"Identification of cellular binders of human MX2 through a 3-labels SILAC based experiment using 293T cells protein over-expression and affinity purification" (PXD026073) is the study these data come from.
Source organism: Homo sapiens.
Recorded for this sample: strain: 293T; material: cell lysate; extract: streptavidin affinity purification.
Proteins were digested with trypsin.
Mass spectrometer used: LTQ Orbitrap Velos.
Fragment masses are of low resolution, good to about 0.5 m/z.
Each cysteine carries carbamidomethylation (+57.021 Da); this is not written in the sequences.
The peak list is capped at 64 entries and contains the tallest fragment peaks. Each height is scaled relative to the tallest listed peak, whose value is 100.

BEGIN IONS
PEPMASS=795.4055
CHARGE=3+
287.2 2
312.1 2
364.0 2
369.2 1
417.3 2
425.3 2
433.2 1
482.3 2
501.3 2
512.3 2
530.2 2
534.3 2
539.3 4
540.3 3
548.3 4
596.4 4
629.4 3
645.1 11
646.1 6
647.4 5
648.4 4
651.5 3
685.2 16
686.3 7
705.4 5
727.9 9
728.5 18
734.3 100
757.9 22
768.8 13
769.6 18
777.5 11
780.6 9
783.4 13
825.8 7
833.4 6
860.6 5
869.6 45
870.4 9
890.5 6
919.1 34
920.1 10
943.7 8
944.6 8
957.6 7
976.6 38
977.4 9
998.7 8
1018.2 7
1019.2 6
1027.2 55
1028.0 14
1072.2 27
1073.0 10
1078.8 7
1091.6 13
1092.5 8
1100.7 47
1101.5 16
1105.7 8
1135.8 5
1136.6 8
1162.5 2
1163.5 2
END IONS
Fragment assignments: nothing assigned
Rank 1: unknown